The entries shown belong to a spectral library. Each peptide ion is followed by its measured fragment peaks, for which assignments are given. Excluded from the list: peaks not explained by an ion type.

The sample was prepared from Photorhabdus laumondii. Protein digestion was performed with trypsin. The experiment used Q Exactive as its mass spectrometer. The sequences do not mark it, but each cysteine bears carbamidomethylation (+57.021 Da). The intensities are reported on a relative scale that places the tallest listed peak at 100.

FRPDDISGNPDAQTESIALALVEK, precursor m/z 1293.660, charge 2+
m/z: 185.1290 height: 12 label: IA internal; m/z: 258.1450 height: 35 label: y2-H2O; m/z: 276.1555 height: 51 label: y2; m/z: 287.1505 height: 28 label: b2-NH3; m/z: 304.1771 height: 33 label: b2; m/z: 375.2241 height: 67 label: y3; m/z: 488.3080 height: 76 label: y4; m/z: 516.2563 height: 63 label: b4;
m/z: 559.3464 height: 79 label: y5; m/z: 631.2837 height: 73 label: b5; m/z: 672.4292 height: 41 label: y6; m/z: 743.4675 height: 50 label: y7; m/z: 831.4029 height: 15 label: b7; m/z: 856.8802 height: 34 label: b16-H2O++; m/z: 865.8854 height: 22 label: b16++; m/z: 913.4224 height: 46 label: b17-H2O++;
m/z: 922.4267 height: 20 label: b17++; m/z: 943.5855 height: 18 label: y9; m/z: 948.9414 height: 25 label: b18-H2O++; m/z: 949.4373 height: 38 label: b18-NH3++; m/z: 957.9456 height: 89 label: b18++; m/z: 1002.4659 height: 87 label: b9; m/z: 1005.4799 height: 17 label: b19-H2O++; m/z: 1014.4871 height: 44 label: b19++;
m/z: 1041.0043 height: 18 label: b20-H2O++; m/z: 1041.4985 height: 36 label: b20-NH3++; m/z: 1050.0082 height: 70 label: b20++; m/z: 1106.5524 height: 29 label: b21++; m/z: 1156.0876 height: 15 label: b22++; m/z: 1173.6766 height: 13 label: y11; m/z: 1214.5444 height: 100 label: b11; m/z: 1220.6102 height: 13 label: b23++;
m/z: 1284.6685 height: 36 label: p-H2O++; m/z: 1285.1556 height: 64 label: p-NH3++; m/z: 1285.6361 height: 74 label: p-NH3++ M+1; m/z: 1286.1213 height: 19 label: p-NH3++ M+2; m/z: 1372.7717 height: 55 label: y13; m/z: 1413.6422 height: 34 label: b13; m/z: 1514.7006 height: 12 label: b14; m/z: 1584.8502 height: 29 label: y15;
m/z: 1643.7371 height: 25 label: b15; m/z: 1815.8455 height: 17 label: a17; m/z: 1843.8560 height: 39 label: b17; m/z: 1914.8890 height: 34 label: b18; m/z: 1956.0461 height: 24 label: y19; m/z: 1999.9757 height: 12 label: a19; m/z: 2027.9807 height: 40 label: b19; m/z: 2071.0596 height: 27 label: y20;
m/z: 2099.0198 height: 43 label: b20; m/z: 2212.1003 height: 28 label: b21; m/z: 2283.1565 height: 19 label: y22; m/z: 2311.1631 height: 21 label: b22
Confidence in the match: 0.99

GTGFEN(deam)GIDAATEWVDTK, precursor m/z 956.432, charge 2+
m/z: 141.0658 height: 10 label: b2-H2O; m/z: 147.1132 height: 20 label: y1; m/z: 159.0768 height: 16 label: b2; m/z: 177.1026 height: 43 label: GF-CO internal; m/z: 198.0877 height: 47 label: b3-H2O; m/z: 205.0975 height: 30 label: GF internal; m/z: 216.0986 height: 15 label: b3; m/z: 248.1615 height: 60 label: y2;
m/z: 249.1238 height: 10 label: FE-CO internal; m/z: 277.1183 height: 13 label: FE internal; m/z: 334.1405 height: 16 label: GFE internal; m/z: 363.1910 height: 65 label: y3; m/z: 401.1735 height: 13 label: N(deam)GID internal; m/z: 417.1776 height: 10 label: TEW internal; m/z: 462.2568 height: 45 label: y4; m/z: 464.2135 height: 17 label: a5;
m/z: 474.1976 height: 27 label: b5-H2O; m/z: 492.2094 height: 15 label: b5; m/z: 648.3365 height: 70 label: y5; m/z: 759.3328 height: 12 label: b8-H2O; m/z: 775.3592 height: 13 label: y14++; m/z: 777.3749 height: 31 label: y6; m/z: 878.4263 height: 51 label: y7; m/z: 949.4633 height: 48 label: y8;
m/z: 1020.5020 height: 50 label: y9; m/z: 1248.6143 height: 30 label: y11; m/z: 1305.6340 height: 34 label: y12; m/z: 1403.6462 height: 12 label: y13-NH3; m/z: 1420.6624 height: 100 label: y13
Confidence in the match: 0.99

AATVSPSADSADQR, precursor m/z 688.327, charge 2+
m/z: 115.0871 height: 5 label: a2; m/z: 143.0815 height: 7 label: b2; m/z: 157.0975 height: 3 label: SP-CO internal; m/z: 159.0768 height: 2 label: SA internal; m/z: 173.0918 height: 1 label: AT internal; m/z: 173.1289 height: 9 label: TV-CO internal; m/z: 175.1189 height: 2 label: y1; m/z: 183.1122 height: 1 label: TV-H2O internal;
m/z: 185.0920 height: 4 label: SP internal; m/z: 187.1077 height: 5 label: VS internal; m/z: 201.1235 height: 8 label: TV internal; m/z: 226.1187 height: 29 label: b3-H2O; m/z: 244.1291 height: 26 label: b3; m/z: 270.1437 height: 3 label: TVS-H2O internal; m/z: 288.1561 height: 8 label: TVS internal; m/z: 303.1779 height: 32 label: y2;
m/z: 315.2027 height: 5 label: a4; m/z: 325.1870 height: 20 label: b4-H2O; m/z: 343.1607 height: 1 label: SPSA internal; m/z: 343.1985 height: 6 label: b4; m/z: 359.1958 height: 1 label: ATVS internal; m/z: 371.1557 height: 1 label: PSAD internal; m/z: 385.2101 height: 2 label: TVSP internal; m/z: 402.2380 height: 1 label: a5;
m/z: 412.2194 height: 14 label: b5-H2O; m/z: 430.2309 height: 7 label: b5; m/z: 473.7162 height: 24 label: y9++; m/z: 489.2436 height: 1 label: y4; m/z: 508.2276 height: 1 label: y10-H2O++; m/z: 517.2316 height: 11 label: y10++; m/z: 576.2728 height: 13 label: y5; m/z: 608.2877 height: 2 label: y12-H2O++;
m/z: 691.2972 height: 7 label: y6; m/z: 762.3336 height: 5 label: y7; m/z: 849.3733 height: 11 label: y8; m/z: 928.4081 height: 2 label: y9-H2O; m/z: 946.4233 height: 100 label: y9; m/z: 1015.4386 height: 4 label: y10-H2O; m/z: 1033.4550 height: 66 label: y10; m/z: 1132.5272 height: 8 label: y11;
m/z: 1233.5753 height: 3 label: y12
Confidence in the match: 0.99